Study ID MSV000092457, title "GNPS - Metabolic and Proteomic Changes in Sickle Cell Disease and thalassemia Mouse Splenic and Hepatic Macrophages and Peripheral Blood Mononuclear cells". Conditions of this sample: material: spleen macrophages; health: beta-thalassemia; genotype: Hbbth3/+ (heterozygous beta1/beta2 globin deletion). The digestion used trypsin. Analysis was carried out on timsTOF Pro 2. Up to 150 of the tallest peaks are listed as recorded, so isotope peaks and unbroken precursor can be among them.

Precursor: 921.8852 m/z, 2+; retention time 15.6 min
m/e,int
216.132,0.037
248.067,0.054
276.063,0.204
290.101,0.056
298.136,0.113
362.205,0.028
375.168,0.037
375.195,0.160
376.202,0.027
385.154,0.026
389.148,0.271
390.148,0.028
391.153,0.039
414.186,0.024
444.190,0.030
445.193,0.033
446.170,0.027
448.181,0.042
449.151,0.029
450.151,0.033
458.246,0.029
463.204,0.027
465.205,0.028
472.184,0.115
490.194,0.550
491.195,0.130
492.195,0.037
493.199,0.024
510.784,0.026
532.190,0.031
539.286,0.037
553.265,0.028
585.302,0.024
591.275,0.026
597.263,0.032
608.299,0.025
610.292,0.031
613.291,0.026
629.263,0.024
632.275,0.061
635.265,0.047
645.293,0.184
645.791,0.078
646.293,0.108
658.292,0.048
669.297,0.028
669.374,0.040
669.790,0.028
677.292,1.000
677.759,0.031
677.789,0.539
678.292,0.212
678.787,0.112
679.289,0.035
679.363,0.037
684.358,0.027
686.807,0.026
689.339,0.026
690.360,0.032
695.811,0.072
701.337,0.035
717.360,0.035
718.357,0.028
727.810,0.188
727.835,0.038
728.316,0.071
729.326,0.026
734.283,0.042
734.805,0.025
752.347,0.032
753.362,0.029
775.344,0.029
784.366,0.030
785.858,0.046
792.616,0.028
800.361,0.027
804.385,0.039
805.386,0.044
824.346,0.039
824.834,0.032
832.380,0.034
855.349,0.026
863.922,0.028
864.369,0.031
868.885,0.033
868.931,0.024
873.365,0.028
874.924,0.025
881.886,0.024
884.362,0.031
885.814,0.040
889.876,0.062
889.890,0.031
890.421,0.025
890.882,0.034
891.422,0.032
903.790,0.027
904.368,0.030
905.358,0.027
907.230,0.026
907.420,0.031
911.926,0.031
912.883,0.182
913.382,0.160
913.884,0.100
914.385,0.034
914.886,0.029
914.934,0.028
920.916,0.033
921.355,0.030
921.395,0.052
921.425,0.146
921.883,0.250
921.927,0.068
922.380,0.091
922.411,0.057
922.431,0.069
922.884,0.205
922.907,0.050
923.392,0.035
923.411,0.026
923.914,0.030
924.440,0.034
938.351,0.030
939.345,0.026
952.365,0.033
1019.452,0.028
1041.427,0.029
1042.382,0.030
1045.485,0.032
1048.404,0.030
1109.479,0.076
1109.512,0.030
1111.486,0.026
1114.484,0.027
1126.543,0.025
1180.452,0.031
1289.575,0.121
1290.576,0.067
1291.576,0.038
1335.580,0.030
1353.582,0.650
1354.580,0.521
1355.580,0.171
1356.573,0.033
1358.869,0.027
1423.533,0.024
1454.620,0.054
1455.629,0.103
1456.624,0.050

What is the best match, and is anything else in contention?
DC[Carbamidomethyl]LTPM[Oxidation]GM[Oxidation]TSENVAER
Confidence in the match: 0.99
Other contenders: nothing close

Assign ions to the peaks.
m/z 248.067: a2
m/z 276.063: b2
m/z 375.168: int C[Carbamidomethyl]LT
m/z 375.195: y3
m/z 376.202: y3 isotope
m/z 389.148: b3
m/z 390.148: b3 isotope
m/z 449.151: int PM[Oxidation]GM[Oxidation]
m/z 472.184: b4-H2O
m/z 490.194: b4
m/z 491.195: b4 isotope
m/z 492.195: b4 2nd isotope
m/z 493.199: b4 3rd isotope
m/z 645.293: y12-CH4SO 2+
m/z 645.791: y12-CH4SO 2+ isotope
m/z 646.293: y12-CH4SO 2+ 2nd isotope
m/z 677.292: y12 2+
m/z 677.789: y12 2+ isotope
m/z 678.292: y12 2+ 2nd isotope
m/z 695.811: y13-CH4SO 2+
m/z 717.360: y6
m/z 718.357: y6 isotope
m/z 727.810: y13 2+
m/z 728.316: y13 2+ isotope
m/z 734.283: b6
m/z 775.344: y14-H2O 2+
m/z 784.366: y14 2+
m/z 804.385: y7
m/z 855.349: y15-H2O 2+
m/z 864.369: y15 2+
m/z 889.890: p-CH4SO 2+
m/z 912.883: p-H2O 2+
m/z 913.382: p-H2O 2+ isotope
m/z 913.884: p-H2O 2+ 2nd isotope
m/z 914.385: p-H2O 2+ 3rd isotope
m/z 921.883: p 2+
m/z 922.380: p 2+ isotope
m/z 938.351: b8
m/z 1045.485: y10-CH4SO
m/z 1109.479: y10
m/z 1289.575: y12-CH4SO
m/z 1290.576: y12-CH4SO isotope
m/z 1291.576: y12-CH4SO 2nd isotope
m/z 1335.580: y12-H2O
m/z 1353.582: y12
m/z 1354.580: y12 isotope
m/z 1355.580: y12 2nd isotope
m/z 1356.573: y12 3rd isotope
m/z 1454.620: y13

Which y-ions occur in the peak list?
y3, y6, y7, y10, y12, y13, y14 and y15.

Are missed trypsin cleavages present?
The peptide contains none.

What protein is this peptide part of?
3-ketoacyl-CoA thiolase A, peroxisomal (Acaa1a, Q921H8), residues 176 to 191.